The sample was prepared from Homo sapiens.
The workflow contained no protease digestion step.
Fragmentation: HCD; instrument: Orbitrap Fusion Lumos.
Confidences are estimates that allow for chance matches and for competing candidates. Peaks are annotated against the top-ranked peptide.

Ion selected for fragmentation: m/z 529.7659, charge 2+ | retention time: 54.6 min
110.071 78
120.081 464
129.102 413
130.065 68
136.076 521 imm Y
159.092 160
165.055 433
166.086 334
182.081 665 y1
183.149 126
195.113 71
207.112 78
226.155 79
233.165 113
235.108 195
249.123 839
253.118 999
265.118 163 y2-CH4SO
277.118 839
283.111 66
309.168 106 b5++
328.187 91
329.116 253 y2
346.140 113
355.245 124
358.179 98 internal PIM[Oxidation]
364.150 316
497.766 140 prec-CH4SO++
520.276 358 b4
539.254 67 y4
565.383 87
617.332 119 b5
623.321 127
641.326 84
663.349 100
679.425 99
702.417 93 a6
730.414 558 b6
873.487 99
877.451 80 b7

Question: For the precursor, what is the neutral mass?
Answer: In daltons, 1057.517, from (m/z − 1.00728) × 2.

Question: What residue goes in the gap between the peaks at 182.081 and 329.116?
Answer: The spacing comes out at 147.035. That corresponds to methionine (M) with oxidation, residue mass 147.035.

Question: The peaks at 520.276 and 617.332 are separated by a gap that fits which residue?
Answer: The observed gap, 97.056, agrees with the residue mass of proline (P), 97.053.

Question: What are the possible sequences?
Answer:
1. KVEYPIM[Oxidation]Y [near certain, 99%]

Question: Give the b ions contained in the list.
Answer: b4, b5, b6 and b7.

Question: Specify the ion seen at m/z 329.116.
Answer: The peak at m/z 329.116 is y2: the last 2 residues (MY), charge 1+.

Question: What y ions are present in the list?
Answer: y1, y2 and y4.